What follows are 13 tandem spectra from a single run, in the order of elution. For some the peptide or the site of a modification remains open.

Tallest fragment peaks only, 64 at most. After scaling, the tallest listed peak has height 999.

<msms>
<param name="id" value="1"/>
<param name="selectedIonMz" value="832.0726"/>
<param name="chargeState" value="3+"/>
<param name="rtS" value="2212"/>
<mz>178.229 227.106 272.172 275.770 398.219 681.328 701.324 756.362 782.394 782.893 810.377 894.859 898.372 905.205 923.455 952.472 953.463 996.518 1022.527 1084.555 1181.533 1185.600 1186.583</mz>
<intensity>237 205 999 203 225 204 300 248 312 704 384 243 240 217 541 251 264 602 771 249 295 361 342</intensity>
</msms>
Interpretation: AKTDHGAEIVYKSPVVSGDTS[Phospho]PR
Chance of being right: 80%
Other candidates: -
Identified fragments: {"272.172": "y2", "681.328": "b7", "701.324": "y7-H3PO4", "810.377": "b8", "898.372": "y8", "923.455": "b9", "996.518": "y10-H3PO4", "1022.527": "b10", "1181.533": "y11", "1185.600": "b11"}

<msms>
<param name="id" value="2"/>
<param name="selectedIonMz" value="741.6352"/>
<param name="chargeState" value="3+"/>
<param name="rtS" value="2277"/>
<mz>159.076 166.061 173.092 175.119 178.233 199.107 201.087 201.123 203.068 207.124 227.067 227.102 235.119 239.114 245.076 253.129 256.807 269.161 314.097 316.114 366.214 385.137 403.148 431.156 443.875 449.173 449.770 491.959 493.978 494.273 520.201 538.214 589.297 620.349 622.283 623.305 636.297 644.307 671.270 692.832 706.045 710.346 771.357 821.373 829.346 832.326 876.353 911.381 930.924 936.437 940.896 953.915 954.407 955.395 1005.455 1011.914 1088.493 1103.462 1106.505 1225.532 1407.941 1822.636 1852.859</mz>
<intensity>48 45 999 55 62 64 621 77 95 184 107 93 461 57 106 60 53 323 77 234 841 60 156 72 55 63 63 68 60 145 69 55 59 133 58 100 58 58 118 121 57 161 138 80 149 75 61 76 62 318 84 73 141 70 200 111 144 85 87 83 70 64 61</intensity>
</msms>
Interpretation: AEDSYTSQHTS[Phospho]PESEGAPHL
Chance of being right: 95%
Other candidates: AEDSYTSQHT[Phospho]SPESEGAPHL (confidence 5%)
The fragments leave the site open.
Identified fragments for the leading candidate: {"173.092": "a2", "199.107": "int(PE-CO)", "201.087": "b2", "203.068": "int(DS)", "207.124": "int(PH-CO)", "227.067": "int(ED-H2O)", "227.102": "int(PE)", "235.119": "int(PH)", "239.114": "int(HT)", "245.076": "int(ED)", "269.161": "y2", "316.114": "b3", "366.214": "y3", "385.137": "b4-H2O", "403.148": "b4", "494.273": "y5", "622.283": "y12-H3PO4++", "623.305": "y6", "671.270": "y12++", "710.346": "y7", "821.373": "y8-H2O", "829.346": "y15++", "936.437": "y9", "954.407": "y17++", "1005.455": "y10-H3PO4", "1011.914": "y18++", "1103.462": "y10", "1106.505": "y11-H3PO4"}

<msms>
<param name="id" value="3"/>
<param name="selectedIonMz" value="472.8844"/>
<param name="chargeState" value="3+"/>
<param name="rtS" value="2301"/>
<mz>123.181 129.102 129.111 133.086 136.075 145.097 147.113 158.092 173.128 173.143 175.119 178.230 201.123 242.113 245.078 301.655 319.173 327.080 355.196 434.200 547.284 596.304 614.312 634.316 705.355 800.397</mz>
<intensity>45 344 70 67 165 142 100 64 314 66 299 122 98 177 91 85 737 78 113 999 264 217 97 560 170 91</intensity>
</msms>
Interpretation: TAS[Phospho]LTSAASIDGSR
Chance of being right: 45%
Other candidates: T[Phospho]ASLTSAASIDGSR (confidence 35%); TASLTS[Phospho]AASIDGSR (confidence 10%); TASLT[Phospho]SAASIDGSR (confidence 5%)
The fragments leave the site open.
Identified fragments for the leading candidate: {"145.097": "a2", "158.092": "y1-NH3", "173.128": "int(SI-CO)", "175.119": "y1", "201.123": "int(SI)", "242.113": "b3-H3PO4", "319.173": "y3", "355.196": "b4-H3PO4", "434.200": "y4", "547.284": "y5", "614.312": "b7-H3PO4", "634.316": "y6", "705.355": "y7"}

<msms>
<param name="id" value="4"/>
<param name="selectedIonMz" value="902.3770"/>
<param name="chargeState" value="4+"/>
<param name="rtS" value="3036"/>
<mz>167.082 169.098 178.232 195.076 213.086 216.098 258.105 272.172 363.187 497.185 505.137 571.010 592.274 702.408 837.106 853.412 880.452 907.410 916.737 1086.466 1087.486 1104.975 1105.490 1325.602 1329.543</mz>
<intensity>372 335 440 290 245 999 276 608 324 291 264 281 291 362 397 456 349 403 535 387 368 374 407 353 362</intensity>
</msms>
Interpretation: SQETSC[Carbamidomethyl]PS[Phospho]PASSVASHETPKEGADDFGEFQSEK
Chance of being right: 30%
Other candidates: SQETS[Phospho]C[Carbamidomethyl]PSPASSVASHETPKEGADDFGEFQSEK (confidence 10%); SQET[Phospho]SC[Carbamidomethyl]PSPASSVASHETPKEGADDFGEFQSEK (confidence 5%)
The fragments leave the site open.
Identified fragments for the leading candidate: {"216.098": "b2", "363.187": "y3", "1086.466": "y9", "1104.975": "y20++", "1325.602": "y25++", "1329.543": "y12"}

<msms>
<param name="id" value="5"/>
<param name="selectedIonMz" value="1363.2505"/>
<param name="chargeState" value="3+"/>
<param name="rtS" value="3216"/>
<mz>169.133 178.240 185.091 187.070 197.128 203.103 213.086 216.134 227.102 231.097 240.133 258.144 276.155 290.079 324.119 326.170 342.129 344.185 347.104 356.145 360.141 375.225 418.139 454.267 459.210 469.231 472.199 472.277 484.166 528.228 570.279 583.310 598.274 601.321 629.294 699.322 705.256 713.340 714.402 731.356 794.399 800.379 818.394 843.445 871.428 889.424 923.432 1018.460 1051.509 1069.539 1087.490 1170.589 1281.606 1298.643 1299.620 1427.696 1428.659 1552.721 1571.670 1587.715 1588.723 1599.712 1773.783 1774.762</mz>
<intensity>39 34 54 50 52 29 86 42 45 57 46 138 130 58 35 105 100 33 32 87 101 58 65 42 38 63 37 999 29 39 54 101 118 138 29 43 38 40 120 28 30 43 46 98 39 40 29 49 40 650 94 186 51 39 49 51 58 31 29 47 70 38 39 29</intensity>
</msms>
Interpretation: ETEVSKGSAES[Phospho]PDEGITTTEGEGEC[Carbamidomethyl]EQTPEELEPVEK
Chance of being right: 80%
Other candidates: ETEVSKGSAESPDEGITTT[Phospho]EGEGEC[Carbamidomethyl]EQTPEELEPVEK (confidence 5%); ETEVSKGSAESPDEGIT[Phospho]TTEGEGEC[Carbamidomethyl]EQTPEELEPVEK (confidence 5%); ETEVSKGSAESPDEGITT[Phospho]TEGEGEC[Carbamidomethyl]EQTPEELEPVEK (confidence 5%)
The fragments leave the site open.
Identified fragments for the leading candidate: {"169.133": "int(PV-CO)", "187.070": "int(EG)", "197.128": "int(PV)", "203.103": "a2", "213.086": "b2-H2O", "216.134": "int(SK)", "227.102": "int(PE)", "231.097": "b2", "258.144": "y2-H2O", "276.155": "y2", "290.079": "int(EC[Carbamidomethyl])", "326.170": "int(EPV)", "342.129": "b3-H2O", "347.104": "int(GEC[Carbamidomethyl])", "356.145": "int(PEE)", "360.141": "b3", "375.225": "y3", "418.139": "int(C[Carbamidomethyl]EQ)", "454.267": "y4-H2O", "459.210": "b4", "469.231": "int(PEEL)", "472.277": "y4", "528.228": "b5-H2O", "583.310": "y5-H2O", "598.274": "int(PEELE)", "601.321": "y5", "713.340": "b7-H2O", "714.402": "y6", "731.356": "b7", "800.379": "b8-H2O", "818.394": "b8", "843.445": "y7", "889.424": "b9", "1018.460": "b10", "1069.539": "y9", "1087.490": "b11-H3PO4", "1170.589": "y10", "1298.643": "y11", "1427.696": "y12", "1587.715": "y13", "1588.723": "y13 M+1", "1773.783": "y15"}

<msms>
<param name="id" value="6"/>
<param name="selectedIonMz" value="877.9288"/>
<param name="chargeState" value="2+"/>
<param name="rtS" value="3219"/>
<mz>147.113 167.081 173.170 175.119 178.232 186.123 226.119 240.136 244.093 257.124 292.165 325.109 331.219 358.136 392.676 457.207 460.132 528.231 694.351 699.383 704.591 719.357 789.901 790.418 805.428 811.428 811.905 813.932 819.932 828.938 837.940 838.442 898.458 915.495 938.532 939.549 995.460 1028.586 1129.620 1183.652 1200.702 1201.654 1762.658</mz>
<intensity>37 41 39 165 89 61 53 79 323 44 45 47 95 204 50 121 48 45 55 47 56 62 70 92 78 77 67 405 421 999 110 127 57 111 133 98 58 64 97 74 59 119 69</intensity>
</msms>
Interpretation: NENVATLSVSS[Phospho]LERR
Chance of being right: 40%
Other candidates: NENVATLSVS[Phospho]SLERR (confidence 35%); NENVATLS[Phospho]VSSLERR (confidence 20%)
The fragments leave the site open.
Identified fragments for the leading candidate: {"175.119": "y1", "244.093": "b2", "331.219": "y2", "358.136": "b3", "457.207": "b4", "811.905": "y14-H2O++", "828.938": "prec-H3PO4++", "915.495": "y8-H3PO4", "995.460": "y8-H2O", "1028.586": "y9-H3PO4", "1129.620": "y10-H3PO4"}

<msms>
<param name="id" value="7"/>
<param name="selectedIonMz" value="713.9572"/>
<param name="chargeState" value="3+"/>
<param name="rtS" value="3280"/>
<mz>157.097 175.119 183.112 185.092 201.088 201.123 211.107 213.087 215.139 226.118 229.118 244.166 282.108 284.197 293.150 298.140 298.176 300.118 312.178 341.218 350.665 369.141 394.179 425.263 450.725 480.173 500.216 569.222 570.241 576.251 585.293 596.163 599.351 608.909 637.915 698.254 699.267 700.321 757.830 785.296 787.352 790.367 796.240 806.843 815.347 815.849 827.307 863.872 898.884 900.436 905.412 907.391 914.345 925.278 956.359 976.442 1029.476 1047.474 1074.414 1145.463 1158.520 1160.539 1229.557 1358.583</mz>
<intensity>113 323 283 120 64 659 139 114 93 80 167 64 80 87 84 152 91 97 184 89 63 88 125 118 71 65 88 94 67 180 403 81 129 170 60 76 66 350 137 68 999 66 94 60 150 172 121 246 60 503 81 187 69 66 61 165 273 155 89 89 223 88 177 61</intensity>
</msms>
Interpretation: EVSPDS[Phospho]SEAEELSDC[Carbamidomethyl]LHR
Chance of being right: 70%
Other candidates: EVSPDSS[Phospho]EAEELSDC[Carbamidomethyl]LHR (confidence 30%)
The fragments leave the site open.
Identified fragments for the leading candidate: {"157.097": "int(SP-CO)", "175.119": "y1", "185.092": "int(SP)", "201.088": "int(EA)", "201.123": "a2", "211.107": "b2-H2O", "213.087": "int(PD)", "229.118": "b2", "282.108": "int(SPD-H2O)", "293.150": "y4++", "298.140": "b3-H2O", "300.118": "int(SPD)", "312.178": "y2", "350.665": "y5++", "394.179": "y6++", "425.263": "y3", "450.725": "y7++", "585.293": "y4", "596.163": "int(PDS[Phospho]SE)", "608.909": "y15+++", "637.915": "y16+++", "700.321": "y5", "757.830": "y13-H3PO4++", "787.352": "y6", "815.347": "y14-H3PO4++", "815.849": "y14-H3PO4++ M+1", "863.872": "y15-H3PO4++", "900.436": "y7", "907.391": "y16-H3PO4++", "1029.476": "y8", "1158.520": "y9", "1229.557": "y10"}

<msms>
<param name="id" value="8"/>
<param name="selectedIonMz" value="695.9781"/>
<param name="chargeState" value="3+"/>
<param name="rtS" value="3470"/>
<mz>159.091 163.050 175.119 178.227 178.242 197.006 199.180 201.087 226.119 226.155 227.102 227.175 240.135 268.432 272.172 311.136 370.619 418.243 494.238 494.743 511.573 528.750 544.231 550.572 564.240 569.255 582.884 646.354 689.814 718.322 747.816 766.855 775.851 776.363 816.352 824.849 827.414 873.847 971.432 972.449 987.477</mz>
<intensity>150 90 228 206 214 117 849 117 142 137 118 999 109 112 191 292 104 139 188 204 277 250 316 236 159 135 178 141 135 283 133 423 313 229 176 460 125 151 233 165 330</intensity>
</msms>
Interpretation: LLLPGSS[Phospho]PSS[Phospho]PEDEVKDR
Chance of being right: 60%
Other candidates: LLLPGS[Phospho]SPSS[Phospho]PEDEVKDR (confidence 15%); LLLPGSSPS[Phospho]S[Phospho]PEDEVKDR (confidence 10%)
The fragments leave the site open.
Identified fragments for the leading candidate: {"175.119": "y1", "199.180": "a2", "227.102": "int(PE)", "227.175": "b2", "418.243": "y3", "494.238": "y8++", "494.743": "y8++ M+1", "528.750": "y9-H3PO4++", "646.354": "y5", "747.816": "y13-H3PO4++", "824.849": "y15-H3PO4++", "827.414": "b8-H2O", "873.847": "y15++", "987.477": "y8"}

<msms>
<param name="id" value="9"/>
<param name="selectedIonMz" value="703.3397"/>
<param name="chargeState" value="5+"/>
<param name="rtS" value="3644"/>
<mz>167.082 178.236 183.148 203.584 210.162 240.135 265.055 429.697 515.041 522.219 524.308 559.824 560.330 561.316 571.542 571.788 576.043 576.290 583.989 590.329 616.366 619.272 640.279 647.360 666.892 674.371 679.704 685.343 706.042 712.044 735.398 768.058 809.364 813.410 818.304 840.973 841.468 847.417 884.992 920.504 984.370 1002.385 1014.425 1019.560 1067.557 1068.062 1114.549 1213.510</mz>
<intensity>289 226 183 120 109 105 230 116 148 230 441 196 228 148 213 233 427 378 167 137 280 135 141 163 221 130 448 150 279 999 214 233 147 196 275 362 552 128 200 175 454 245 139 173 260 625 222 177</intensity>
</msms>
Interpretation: TPS[Phospho]PPEEPSPLPS[Phospho]PTASPNHTLAPASPAPVRPR
Chance of being right: 20%
Other candidates: TPS[Phospho]PPEEPSPLPSPTAS[Phospho]PNHTLAPASPAPVRPR (confidence 20%); T[Phospho]PSPPEEPSPLPS[Phospho]PTASPNHTLAPASPAPVRPR (confidence 15%); T[Phospho]PSPPEEPSPLPSPTAS[Phospho]PNHTLAPASPAPVRPR (confidence 10%)
The fragments leave the site open.
Identified fragments for the leading candidate: {"240.135": "int(APA)", "524.308": "y10++", "559.824": "y11++", "560.330": "y11++ M+1", "616.366": "y12++", "647.360": "y19+++", "666.892": "y13++", "679.704": "y20+++", "818.304": "b7", "840.973": "y16++", "841.468": "y16++ M+1", "984.370": "b9-H2O", "1002.385": "b9", "1114.549": "b11-H3PO4"}

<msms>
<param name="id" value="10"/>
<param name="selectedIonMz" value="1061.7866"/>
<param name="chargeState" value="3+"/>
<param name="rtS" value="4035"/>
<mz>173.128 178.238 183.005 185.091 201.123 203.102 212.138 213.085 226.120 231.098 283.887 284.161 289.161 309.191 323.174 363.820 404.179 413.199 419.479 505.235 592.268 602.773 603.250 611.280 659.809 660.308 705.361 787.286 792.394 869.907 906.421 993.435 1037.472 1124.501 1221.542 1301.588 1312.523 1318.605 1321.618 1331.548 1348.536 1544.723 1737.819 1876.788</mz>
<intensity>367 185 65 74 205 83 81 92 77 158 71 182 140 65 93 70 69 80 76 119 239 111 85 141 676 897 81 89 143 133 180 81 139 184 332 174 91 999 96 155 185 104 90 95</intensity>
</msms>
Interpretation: SLTEMSSDFGHSS[Phospho]PPPQPPSMNSLSSENR
Chance of being right: 40%
Other candidates: SLTEMS[Phospho]SDFGHSSPPPQPPSMNSLSSENR (confidence 15%); SLTEMSS[Phospho]DFGHSSPPPQPPSMNSLSSENR (confidence 10%); SLTEMSSDFGHS[Phospho]SPPPQPPSMNSLSSENR (confidence 10%)
The fragments leave the site open.
Identified fragments for the leading candidate: {"173.128": "a2", "185.091": "int(PS)", "201.123": "b2", "203.102": "int(TE-CO)", "213.085": "int(TE-H2O)", "226.120": "int(PQ)", "231.098": "int(TE)", "284.161": "b3-H2O", "289.161": "y2", "323.174": "int(PPQ)", "413.199": "b4-H2O", "505.235": "y4", "592.268": "y5", "602.773": "y11-NH3++", "611.280": "y11++", "659.809": "y12++", "660.308": "y12++ M+1", "705.361": "y6", "792.394": "y7", "906.421": "y8", "1037.472": "y9", "1124.501": "y10", "1221.542": "y11", "1301.588": "y12-NH3", "1318.605": "y12", "1331.548": "b25-NH3++", "1348.536": "b13-H3PO4", "1737.819": "y16"}

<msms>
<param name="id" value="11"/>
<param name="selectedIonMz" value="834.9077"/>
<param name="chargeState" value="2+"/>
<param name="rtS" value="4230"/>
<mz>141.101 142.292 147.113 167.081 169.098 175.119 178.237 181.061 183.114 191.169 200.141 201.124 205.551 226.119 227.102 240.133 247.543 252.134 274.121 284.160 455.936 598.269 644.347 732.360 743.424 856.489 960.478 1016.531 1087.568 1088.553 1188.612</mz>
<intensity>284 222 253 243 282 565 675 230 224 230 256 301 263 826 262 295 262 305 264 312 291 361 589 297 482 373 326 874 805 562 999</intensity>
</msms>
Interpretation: VTS[Phospho]LTAC[Carbamidomethyl]LVNQNLR
Chance of being right: 75%
Other candidates: VT[Phospho]SLTAC[Carbamidomethyl]LVNQNLR (confidence 15%)
The fragments leave the site open.
Identified fragments for the leading candidate: {"175.119": "y1", "183.114": "b2-H2O", "201.124": "b2", "274.121": "int(C[Carbamidomethyl]L)", "644.347": "y5", "1016.531": "y8", "1087.568": "y9", "1188.612": "y10"}

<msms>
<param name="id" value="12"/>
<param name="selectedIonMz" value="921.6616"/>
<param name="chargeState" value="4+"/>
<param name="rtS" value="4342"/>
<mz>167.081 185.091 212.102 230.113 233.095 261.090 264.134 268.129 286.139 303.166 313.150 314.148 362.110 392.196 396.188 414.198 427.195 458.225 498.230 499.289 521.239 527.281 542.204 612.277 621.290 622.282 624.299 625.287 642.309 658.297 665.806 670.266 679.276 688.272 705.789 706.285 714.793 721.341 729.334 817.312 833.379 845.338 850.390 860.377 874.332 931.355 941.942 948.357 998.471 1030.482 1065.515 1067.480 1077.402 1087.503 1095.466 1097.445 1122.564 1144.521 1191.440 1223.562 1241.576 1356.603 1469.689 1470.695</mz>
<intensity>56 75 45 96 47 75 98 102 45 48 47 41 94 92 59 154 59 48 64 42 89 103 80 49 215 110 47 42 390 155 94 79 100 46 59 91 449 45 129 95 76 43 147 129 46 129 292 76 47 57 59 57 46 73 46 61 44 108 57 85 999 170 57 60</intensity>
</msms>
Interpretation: MEPPS[Phospho]PTQEGGPSQNALPSTQLDPGGGLMAHEGGMK
Chance of being right: 80%
Other candidates: MEPPSPT[Phospho]QEGGPSQNALPSTQLDPGGGLMAHEGGMK (confidence 10%)
The fragments leave the site open.
Identified fragments for the leading candidate: {"167.081": "int(PS-H2O)", "185.091": "int(PS)", "212.102": "int(GGP)", "230.113": "int(TQ)", "233.095": "a2", "261.090": "b2", "268.129": "int(PST-H2O)", "286.139": "int(PST)", "313.150": "int(PSQ)", "314.148": "int(QNA)", "362.110": "int(PPS[Phospho])", "392.196": "y4", "414.198": "int(PSTQ)", "427.195": "int(PSQN)", "458.225": "int(TQLD)", "498.230": "int(PSQNA)", "521.239": "y5", "527.281": "int(PSTQL)", "621.290": "y13++", "642.309": "int(PSTQLD)", "658.297": "y6", "688.272": "int(PPS[Phospho]PTQ)", "729.334": "y7", "860.377": "y8", "941.942": "y19++", "948.357": "b8", "1030.482": "y10", "1077.402": "b9", "1087.503": "y11", "1144.521": "y12", "1191.440": "b11", "1223.562": "y13-H2O", "1241.576": "y13", "1356.603": "y14", "1469.689": "y15", "1470.695": "y15 M+1"}

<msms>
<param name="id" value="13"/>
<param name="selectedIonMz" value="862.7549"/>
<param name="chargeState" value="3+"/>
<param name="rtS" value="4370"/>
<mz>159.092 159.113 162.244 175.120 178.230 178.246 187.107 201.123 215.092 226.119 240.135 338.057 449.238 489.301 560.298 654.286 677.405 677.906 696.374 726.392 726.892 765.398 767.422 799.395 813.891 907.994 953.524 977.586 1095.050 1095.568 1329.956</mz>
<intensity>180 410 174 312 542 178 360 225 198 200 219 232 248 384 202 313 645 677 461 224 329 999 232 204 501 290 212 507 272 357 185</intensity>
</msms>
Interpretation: SVLSGDDSTGSEPPLS[Phospho]PPERLPIR
Chance of being right: 90%
Other candidates: -
Identified fragments: {"159.113": "a2", "175.120": "y1", "187.107": "b2", "489.301": "y8++", "677.405": "y12-H3PO4++", "677.906": "y12-H3PO4++ M+1", "726.392": "y12++", "726.892": "y12++ M+1", "907.994": "y17-H3PO4++", "977.586": "y8", "1095.050": "y21-H3PO4++"}

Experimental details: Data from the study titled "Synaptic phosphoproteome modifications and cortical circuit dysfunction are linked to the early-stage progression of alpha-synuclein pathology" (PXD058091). Biological source: Mus musculus. The sample: strain: C57; material: sensorimotor cortex homogenate; treatment: alpha-synuclein preformed fibrils; time: 3 months post-injection; extract: phosphopeptide enrichment (PolyMAC). Peptides were produced with trypsin as the protease. Instrument: Orbitrap Fusion Lumos; fragmentation: HCD.